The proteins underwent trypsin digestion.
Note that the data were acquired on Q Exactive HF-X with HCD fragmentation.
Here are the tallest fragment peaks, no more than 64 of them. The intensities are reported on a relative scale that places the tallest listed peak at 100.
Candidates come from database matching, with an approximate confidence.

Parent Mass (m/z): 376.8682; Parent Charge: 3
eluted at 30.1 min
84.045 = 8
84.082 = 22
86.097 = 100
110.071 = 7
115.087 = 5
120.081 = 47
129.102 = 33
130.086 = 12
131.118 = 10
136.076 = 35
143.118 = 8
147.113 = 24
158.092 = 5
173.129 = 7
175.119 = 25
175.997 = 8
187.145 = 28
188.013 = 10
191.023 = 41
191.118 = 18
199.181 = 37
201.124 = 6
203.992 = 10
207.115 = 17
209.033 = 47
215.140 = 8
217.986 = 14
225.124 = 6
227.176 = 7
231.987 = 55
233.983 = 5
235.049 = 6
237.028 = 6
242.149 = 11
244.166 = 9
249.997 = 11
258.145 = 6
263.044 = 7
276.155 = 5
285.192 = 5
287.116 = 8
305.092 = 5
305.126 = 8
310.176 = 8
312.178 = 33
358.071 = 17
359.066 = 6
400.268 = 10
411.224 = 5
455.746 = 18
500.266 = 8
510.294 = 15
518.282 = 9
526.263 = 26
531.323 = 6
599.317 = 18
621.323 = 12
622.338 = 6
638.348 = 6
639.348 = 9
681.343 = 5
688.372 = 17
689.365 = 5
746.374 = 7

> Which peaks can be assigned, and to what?
y1 = 175.12, y2 = 312.18, y4 = 526.26, y7++ = 455.75, y1-NH3 = 158.09, a2 = 191.12, imm L/I = 86.10, imm H = 110.07, imm F = 120.08

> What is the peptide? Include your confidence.
AFLDRVDHR (strong)

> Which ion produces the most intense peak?
The ion imm L/I accounts for m/z 86.097: the immonium ion of leucine or isoleucine.

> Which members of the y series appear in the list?
y1, y2, y4 and y7.

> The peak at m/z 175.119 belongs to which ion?
The ion y1 accounts for m/z 175.119: the last residue (R), charge 1+.

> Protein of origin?
Craniofacial development protein 1 (Cfdp1, O88271), residues 272 to 280.